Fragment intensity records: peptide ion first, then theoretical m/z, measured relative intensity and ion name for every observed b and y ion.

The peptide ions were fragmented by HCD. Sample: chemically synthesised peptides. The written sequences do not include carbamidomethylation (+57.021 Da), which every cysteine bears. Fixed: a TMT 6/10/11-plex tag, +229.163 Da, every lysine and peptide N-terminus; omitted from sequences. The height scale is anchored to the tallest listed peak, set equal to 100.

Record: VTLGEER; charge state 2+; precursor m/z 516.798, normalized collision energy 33
175.119  58 y1
304.162  100 y2
329.239  22 b1
430.286  12 b2
490.226  4 y4
543.370  15 b3
600.392  14 b4
603.310  4 y5
704.357  17 y6
729.434  51 b5
858.477  16 b6

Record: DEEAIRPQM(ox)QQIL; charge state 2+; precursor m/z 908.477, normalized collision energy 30
132.102  5 y1
245.186  8 y2
345.197  69 b1
373.245  4 y3
472.256  8 b6++
474.240  37 b2
501.303  1 y4
520.782  1 b7++
584.812  11 b8++
603.282  39 b3
648.339  1 y5
658.329  5 b9++
674.319  29 b4
722.359  13 b10++
786.388  100 b11++
787.404  39 b5
842.930  84 b12++
873.450  11 y7
943.505  24 b6
1029.551  7 y8
1142.635  3 y9
1168.616  4 b8
1213.672  5 y10
1342.715  4 y11
1443.710  1 b10
1471.757  5 y12

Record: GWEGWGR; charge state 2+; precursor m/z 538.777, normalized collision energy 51
175.119  100 y1
232.140  23 y2
287.192  90 b1
418.220  5 y3
473.271  42 b2
475.241  38 y4
602.314  37 b3
604.284  5 y5
659.335  20 b4
790.363  2 y6

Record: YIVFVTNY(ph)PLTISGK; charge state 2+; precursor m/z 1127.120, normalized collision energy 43
376.276  17 y1
393.234  100 b1
433.297  25 y2
506.318  77 b2
520.329  41 y3
605.386  67 b3
633.413  14 y4
734.461  13 y5
752.454  42 b4
847.545  2 y6
851.523  14 b5
944.598  21 y7
952.570  6 b6
1066.613  3 b7
1187.627  1 y8
1309.643  2 b8

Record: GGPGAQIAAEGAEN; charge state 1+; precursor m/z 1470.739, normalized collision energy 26
344.213  8 b2
498.287  8 b4
569.324  24 b5
697.383  55 b6
810.467  99 b7
881.504  87 b8
952.541  66 b9
1081.584  100 b10
1127.533  19 y12
1138.605  20 b11
1184.554  15 y13
1209.642  42 b12
1338.685  69 b13

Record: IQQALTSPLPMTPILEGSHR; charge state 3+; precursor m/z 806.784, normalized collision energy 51
175.119  41 y1
312.178  6 y2
343.254  60 b1
399.210  2 y3
456.231  19 y4
471.313  79 b2
585.274  7 y5
599.371  100 b3
670.409  84 b4
698.358  12 y6
783.493  21 b5
811.442  4 y7
884.540  8 b6
908.495  14 y8
910.490  1 y17++
971.572  3 b7
1009.543  2 y9
1140.583  1 y10
1237.636  3 y11

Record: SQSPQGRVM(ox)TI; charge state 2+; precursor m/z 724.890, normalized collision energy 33
233.150  25 y2
317.202  50 b1
445.261  75 b2
485.767  50 b7++
532.293  100 b3
608.819  25 b9++
659.343  25 b10++

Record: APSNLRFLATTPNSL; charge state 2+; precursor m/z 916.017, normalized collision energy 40
132.102  5 y1
219.134  10 y2
301.207  100 b1
333.177  6 y3
398.260  3 b2
430.230  26 y4
485.292  9 b3
508.298  4 b7++
531.277  5 y5
564.840  6 b8++
599.335  32 b4
600.359  11 b9++
650.882  6 b10++
701.406  6 b11++
712.419  13 b5
749.933  2 b12++
806.954  7 b13++
868.520  4 b6
1015.589  2 b7
1119.616  2 y10
1128.673  2 b8
1232.700  2 y11
1300.757  2 b10
1401.805  2 b11
1530.828  16 y14

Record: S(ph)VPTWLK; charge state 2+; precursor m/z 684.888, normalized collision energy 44
376.276  100 y1
397.169  45 b1
437.273  3 y5++
489.360  52 y2
496.237  2 b2
675.439  28 y3
776.487  12 y4
873.540  44 y5
972.608  4 y6